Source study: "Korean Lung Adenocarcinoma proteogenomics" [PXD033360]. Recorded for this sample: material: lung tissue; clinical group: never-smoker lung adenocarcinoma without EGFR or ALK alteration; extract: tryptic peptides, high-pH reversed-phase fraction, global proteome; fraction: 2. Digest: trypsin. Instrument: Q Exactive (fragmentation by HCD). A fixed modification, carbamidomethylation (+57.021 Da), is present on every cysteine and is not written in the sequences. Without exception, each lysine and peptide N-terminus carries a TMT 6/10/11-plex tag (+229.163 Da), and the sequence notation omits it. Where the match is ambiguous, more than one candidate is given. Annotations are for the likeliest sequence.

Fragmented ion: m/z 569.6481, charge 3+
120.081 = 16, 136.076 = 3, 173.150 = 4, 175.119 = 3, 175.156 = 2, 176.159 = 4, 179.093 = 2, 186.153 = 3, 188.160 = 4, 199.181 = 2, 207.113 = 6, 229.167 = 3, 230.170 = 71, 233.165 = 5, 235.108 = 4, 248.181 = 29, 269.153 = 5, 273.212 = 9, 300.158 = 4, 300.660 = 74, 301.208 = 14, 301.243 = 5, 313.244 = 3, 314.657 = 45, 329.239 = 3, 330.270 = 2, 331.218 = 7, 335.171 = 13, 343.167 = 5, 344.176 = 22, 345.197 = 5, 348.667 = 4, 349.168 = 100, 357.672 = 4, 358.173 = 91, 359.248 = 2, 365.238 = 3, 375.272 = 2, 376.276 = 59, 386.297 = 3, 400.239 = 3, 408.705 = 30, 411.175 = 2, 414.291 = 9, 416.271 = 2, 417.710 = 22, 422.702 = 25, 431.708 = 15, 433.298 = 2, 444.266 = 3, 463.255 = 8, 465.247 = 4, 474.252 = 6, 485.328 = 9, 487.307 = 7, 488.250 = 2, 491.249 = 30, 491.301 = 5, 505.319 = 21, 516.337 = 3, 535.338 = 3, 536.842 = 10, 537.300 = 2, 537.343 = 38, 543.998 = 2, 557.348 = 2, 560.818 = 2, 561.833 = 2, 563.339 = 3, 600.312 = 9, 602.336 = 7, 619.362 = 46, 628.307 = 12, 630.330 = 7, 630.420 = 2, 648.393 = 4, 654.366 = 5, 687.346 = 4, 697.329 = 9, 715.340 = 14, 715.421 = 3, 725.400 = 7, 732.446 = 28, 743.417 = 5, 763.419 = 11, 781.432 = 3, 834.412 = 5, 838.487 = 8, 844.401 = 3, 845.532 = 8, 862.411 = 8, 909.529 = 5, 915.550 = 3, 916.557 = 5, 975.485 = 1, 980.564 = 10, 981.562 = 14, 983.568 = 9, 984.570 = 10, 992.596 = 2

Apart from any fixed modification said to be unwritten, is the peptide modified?
No, nothing to report.

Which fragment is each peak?
376.28 y1
505.32 y2
619.36 y3
732.45 y4
845.53 y5
992.60 y6
331.22 b1
491.25 b2
628.31 b3
314.66 b3++
715.34 b4
358.17 b4++
862.41 b5
431.71 b5++
975.49 b6
488.25 b6++
359.25 y1-NH3
487.31 y2-H2O
602.34 y3-NH3
715.42 y4-NH3
697.33 b4-H2O
349.17 b4-H2O++
844.40 b5-H2O
422.70 b5-H2O++
463.26 a2
600.31 a3
687.35 a4
834.41 a5
207.11 internal SF-CO
235.11 internal SF
120.08 immonium F
230.17 tag ion

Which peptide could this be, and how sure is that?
{"TCHSFIINEK": "99%"}

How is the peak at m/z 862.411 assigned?
m/z 862.411 is assigned as b5, that is, the first 5 residues (TCHSF), charge 1+.